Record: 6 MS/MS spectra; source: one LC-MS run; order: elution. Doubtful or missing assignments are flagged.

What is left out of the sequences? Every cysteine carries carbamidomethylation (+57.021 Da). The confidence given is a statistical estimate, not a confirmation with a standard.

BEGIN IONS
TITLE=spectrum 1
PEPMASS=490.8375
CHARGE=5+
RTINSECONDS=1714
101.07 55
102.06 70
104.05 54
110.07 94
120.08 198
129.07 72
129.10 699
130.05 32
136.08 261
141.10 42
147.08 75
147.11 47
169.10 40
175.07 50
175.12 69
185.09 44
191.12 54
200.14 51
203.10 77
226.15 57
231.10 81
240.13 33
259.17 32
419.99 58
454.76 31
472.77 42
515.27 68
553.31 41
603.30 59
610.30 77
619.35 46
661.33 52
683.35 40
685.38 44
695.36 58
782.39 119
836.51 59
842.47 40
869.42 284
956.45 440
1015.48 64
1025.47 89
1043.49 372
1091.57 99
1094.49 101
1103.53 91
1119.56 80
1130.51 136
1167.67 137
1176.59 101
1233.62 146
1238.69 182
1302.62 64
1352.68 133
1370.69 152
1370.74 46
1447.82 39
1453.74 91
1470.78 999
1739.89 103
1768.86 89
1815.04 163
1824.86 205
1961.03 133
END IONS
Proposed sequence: FAKPRNQGGYGGSSSSSSYGSGRR (0.90)
Mass error: +1.1 ppm | Protein: Heterogeneous nuclear ribonucleoprotein A1 (Hnrnpa1, P49312)
Peak assignments: 956.45 is y9; 1043.49 is y10; 869.42 is y8; 136.08 is Imm-Y; 120.08 is Imm-F; 1233.62 is b12; 1130.51 is y11; 782.39 is y7; 1176.59 is b11; 1091.57 is a10; 1025.47 is y10-H2O; 1119.56 is b10; 610.30 is internal PRNQGG; 175.12 is y1; 515.27 is y5-NH3; 1302.62 is b13-H2O; 695.36 is y6; 191.12 is a2; 842.47 is b7

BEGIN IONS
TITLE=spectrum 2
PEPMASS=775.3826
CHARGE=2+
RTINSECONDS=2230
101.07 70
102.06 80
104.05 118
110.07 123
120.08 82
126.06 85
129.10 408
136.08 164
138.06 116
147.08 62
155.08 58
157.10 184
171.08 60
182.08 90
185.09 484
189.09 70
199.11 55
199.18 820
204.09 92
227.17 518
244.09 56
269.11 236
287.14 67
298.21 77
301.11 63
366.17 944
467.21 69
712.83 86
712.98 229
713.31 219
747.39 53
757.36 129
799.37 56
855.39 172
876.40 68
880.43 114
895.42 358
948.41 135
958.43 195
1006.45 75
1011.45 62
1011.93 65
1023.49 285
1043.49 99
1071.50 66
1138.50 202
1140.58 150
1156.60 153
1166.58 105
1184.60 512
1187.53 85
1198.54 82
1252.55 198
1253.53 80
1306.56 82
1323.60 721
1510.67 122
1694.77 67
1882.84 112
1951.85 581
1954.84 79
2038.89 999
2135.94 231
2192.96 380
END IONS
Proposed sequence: IIANDQGNRTTPSY (0.99)
Mass error: -1.7 ppm
Peak assignments: 366.17 is y3; 199.18 is a2; 1323.60 is y12; 227.17 is b2; 1184.60 is b11; 185.09 is internal PS; 895.42 is y8; 1023.49 is y9; 269.11 is y2; 1138.50 is y10; 1252.55 is y11; 157.10 is internal PS-CO; 136.08 is Imm-Y; 1156.60 is a11; 1166.58 is b11-H2O; 182.08 is y1; 1306.56 is y12-NH3; 298.21 is b3; 1006.45 is y9-NH3; 101.07 is Imm-Q; 467.21 is y4; 301.11 is internal AND; 244.09 is internal DQ; 199.11 is internal TP

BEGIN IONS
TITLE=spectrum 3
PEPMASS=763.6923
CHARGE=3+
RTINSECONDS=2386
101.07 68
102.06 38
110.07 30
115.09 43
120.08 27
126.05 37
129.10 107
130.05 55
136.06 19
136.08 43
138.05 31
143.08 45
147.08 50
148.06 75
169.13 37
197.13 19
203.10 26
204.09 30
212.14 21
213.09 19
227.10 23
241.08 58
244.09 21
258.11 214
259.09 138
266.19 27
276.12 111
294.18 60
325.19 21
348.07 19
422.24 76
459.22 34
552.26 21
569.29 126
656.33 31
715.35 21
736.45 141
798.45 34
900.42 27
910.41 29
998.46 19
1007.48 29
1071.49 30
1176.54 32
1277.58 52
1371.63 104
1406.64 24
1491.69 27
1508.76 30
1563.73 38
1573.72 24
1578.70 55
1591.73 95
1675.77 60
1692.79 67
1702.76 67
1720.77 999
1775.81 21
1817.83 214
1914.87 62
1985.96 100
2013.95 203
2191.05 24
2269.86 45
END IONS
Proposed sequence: AAGDETGAKVERADGYEPPVQE (0.90)
Mass error: -0.3 ppm | Protein: Small ribosomal subunit protein eS1 (Rps3a, P97351)
Peak assignments: 1720.77 is b17; 258.11 is y2-H2O; 1817.83 is b18; 2013.95 is b20; 259.09 is y2-NH3; 569.29 is y5; 276.12 is y2; 1985.96 is a20; 1591.73 is b16; 422.24 is internal PPVQ; 148.06 is y1; 1702.76 is b17-H2O; 1692.79 is a17; 1914.87 is b19; 294.18 is internal PPV; 130.05 is y1-H2O; 143.08 is b2; 115.09 is a2; 136.08 is Imm-Y; 1563.73 is a16; 102.06 is Imm-E; 169.13 is internal PV-CO; 1007.48 is b20++; 1573.72 is b16-H2O; 227.10 is internal EP; 325.19 is internal PVQ; 244.09 is internal AGD; 552.26 is y5-NH3; 197.13 is internal PV; 998.46 is b20-H2O++

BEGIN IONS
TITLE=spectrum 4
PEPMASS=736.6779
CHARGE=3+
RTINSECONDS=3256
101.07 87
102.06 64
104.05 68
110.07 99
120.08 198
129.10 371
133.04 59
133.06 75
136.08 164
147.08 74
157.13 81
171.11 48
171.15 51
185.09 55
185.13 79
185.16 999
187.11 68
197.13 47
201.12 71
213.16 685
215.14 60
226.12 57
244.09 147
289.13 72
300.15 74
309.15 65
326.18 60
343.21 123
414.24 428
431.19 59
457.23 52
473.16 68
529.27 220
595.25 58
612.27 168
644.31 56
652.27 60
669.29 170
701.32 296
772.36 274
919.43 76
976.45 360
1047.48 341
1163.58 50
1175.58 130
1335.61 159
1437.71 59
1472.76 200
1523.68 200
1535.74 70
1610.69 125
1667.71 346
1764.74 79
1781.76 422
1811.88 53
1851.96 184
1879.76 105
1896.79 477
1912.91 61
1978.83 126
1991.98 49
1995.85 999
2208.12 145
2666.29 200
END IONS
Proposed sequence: LVVDNGSGMCKAGFAGDDAPRA (0.99)
Mass error: +0.9 ppm | Protein: Actin, cytoplasmic 1 (Actb, P60710)
Peak assignments: 1995.85 is y20; 185.16 is a2; 213.16 is b2; 1896.79 is y19; 414.24 is y4; 1781.76 is y18; 976.45 is y10; 1667.71 is y17; 1047.48 is y11; 701.32 is y7; 772.36 is y8; 529.27 is y5; 1523.68 is y15; 120.08 is Imm-F; 1335.61 is y13; 244.09 is internal AGD; 1175.58 is y12; 1978.83 is y20-NH3; 1610.69 is y16; 343.21 is y3; 1879.76 is y19-NH3; 1764.74 is y18-NH3; 919.43 is y9; 289.13 is internal CK; 104.05 is Imm-M; 326.18 is y3-NH3; 133.04 is Imm-C(cam); 644.31 is y6

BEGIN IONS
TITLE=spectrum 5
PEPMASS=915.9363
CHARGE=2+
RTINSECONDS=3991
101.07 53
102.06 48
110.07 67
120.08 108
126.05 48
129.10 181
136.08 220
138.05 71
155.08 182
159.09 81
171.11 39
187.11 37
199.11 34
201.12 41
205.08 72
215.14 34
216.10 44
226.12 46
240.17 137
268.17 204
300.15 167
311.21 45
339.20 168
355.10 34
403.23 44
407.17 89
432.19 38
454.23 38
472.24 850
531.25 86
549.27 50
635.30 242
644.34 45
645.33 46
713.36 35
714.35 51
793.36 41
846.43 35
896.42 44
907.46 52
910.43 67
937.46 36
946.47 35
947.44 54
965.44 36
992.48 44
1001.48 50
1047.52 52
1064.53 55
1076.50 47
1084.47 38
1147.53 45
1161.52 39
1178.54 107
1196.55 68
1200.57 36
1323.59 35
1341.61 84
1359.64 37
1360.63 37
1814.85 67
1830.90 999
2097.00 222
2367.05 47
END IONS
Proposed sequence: YANTVLSGGTTMYPGIAD (0.60)
Peak assignments: 472.24 is y5; 635.30 is y6; 136.08 is Imm-Y; 268.17 is internal PGI; 339.20 is internal PGIA; 300.15 is y3-H2O; 1178.54 is b12-H2O; 531.25 is b5-H2O; 1341.61 is b13-H2O; 205.08 is y2; 1196.55 is b12; 947.44 is b10-NH3; 1047.52 is b11-H2O; 549.27 is b5; 645.33 is b6-NH3; 644.34 is b6-H2O; 216.10 is internal GGT; 432.19 is b4-H2O; 454.23 is y5-H2O; 1359.64 is b13; 946.47 is b10-H2O

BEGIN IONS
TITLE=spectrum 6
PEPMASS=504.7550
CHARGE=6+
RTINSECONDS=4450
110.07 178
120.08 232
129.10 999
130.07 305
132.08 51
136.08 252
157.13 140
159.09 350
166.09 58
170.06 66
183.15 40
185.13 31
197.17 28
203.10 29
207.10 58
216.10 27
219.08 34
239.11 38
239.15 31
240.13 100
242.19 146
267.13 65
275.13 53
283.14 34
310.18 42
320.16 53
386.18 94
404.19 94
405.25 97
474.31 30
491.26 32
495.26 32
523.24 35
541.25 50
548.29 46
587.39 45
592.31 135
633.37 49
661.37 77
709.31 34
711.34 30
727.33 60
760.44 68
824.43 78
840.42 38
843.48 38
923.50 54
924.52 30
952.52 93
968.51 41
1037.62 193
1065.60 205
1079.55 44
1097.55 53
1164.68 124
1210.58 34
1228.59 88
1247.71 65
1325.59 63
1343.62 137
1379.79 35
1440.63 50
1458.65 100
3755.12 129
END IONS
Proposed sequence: LKYPIEHGIITNWDDMEKIWHHTF (0.99)
Mass error: +2.1 ppm
Peak assignments: 159.09 is Imm-W; 136.08 is Imm-Y; 120.08 is Imm-F; 110.07 is Imm-H; 242.19 is b2; 1343.62 is y10; 1164.68 is b10; 1458.65 is y11; 405.25 is b3; 386.18 is y3-H2O; 404.19 is y3; 1228.59 is y9; 1247.71 is b11-H2O; 267.13 is y2; 727.33 is y5; 166.09 is y1; 1097.55 is y8; 275.13 is internal HH; 541.25 is y4; 1440.63 is y11-H2O; 633.37 is b11++; 1079.55 is y8-H2O; 968.51 is y7; 239.11 is internal HT; 840.42 is y6; 1379.79 is b12; 523.24 is y4-H2O; 1210.58 is y9-H2O; 709.31 is y5-H2O; 216.10 is internal TN

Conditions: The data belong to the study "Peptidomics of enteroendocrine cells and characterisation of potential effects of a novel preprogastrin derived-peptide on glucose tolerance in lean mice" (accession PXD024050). The sample is from Mus musculus. FACS-sorted cells or tissue homogenised in 6 M guanidine HCl, 80% acetonitrile precipitation, HLB µElution SPE, reduction and alkylation; nano-flow LC-MS/MS on Q Exactive Plus, data-dependent acquisition, PEAKS identification. Was there a digestion step? No, the peptides were measured without protease treatment.